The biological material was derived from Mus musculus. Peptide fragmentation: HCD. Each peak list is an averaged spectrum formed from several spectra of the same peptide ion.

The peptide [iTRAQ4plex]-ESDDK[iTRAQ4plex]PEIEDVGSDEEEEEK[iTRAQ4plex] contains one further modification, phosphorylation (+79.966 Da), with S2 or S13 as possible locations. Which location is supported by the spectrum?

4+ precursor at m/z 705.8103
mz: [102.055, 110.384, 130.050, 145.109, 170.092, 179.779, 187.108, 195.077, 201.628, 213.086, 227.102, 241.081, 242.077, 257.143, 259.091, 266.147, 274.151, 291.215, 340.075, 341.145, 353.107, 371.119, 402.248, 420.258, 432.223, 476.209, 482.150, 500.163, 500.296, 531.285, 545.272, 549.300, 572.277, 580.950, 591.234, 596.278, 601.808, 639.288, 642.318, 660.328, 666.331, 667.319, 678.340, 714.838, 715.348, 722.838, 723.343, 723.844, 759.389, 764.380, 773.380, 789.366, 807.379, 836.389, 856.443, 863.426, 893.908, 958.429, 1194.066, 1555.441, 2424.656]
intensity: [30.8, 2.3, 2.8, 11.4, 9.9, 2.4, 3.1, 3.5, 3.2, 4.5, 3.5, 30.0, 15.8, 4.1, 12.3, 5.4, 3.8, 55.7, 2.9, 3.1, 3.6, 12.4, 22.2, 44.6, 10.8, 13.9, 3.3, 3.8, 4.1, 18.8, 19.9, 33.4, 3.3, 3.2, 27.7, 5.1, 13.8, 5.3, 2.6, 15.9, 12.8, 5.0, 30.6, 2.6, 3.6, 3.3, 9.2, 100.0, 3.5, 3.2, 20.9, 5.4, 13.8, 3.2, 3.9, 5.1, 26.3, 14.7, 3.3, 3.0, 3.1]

Ion evidence (b4 at 591.234, b10(2+) at 723.844 and b11(2+) at 773.380) fits S13, not S2. The modification lies on S13, hence [iTRAQ4plex]-ESDDK[iTRAQ4plex]PEIEDVGS[Phospho]DEEEEEK[iTRAQ4plex].

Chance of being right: 0.99
Peak identities:
102.06 → imm E
145.11 → tag ion
201.63 → y2-H2O(2+)
227.10 → int. PE
241.08 → int. EE-H2O
259.09 → int. EE
266.15 → y3-H2O(2+)
274.15 → b1
291.22 → y1
402.25 → y2-H2O
420.26 → y2
432.22 → b5(2+)
476.21 → b3
531.29 → y3-H2O
545.27 → b7(2+)
549.30 → y3
591.23 → b4
601.81 → b8(2+)
660.33 → y4-H2O
666.33 → b9(2+)
678.34 → y4
714.84 → b10-H2O(2+)
715.35 → b10-H2O(2+)+i
723.84 → b10(2+)
764.38 → b11-H2O(2+)
773.38 → b11(2+)
789.37 → y5-H2O
807.38 → y5
836.39 → b13-H3PO4(2+)
863.43 → b5
893.91 → b14-H3PO4(2+)
958.43 → b15-H3PO4(2+)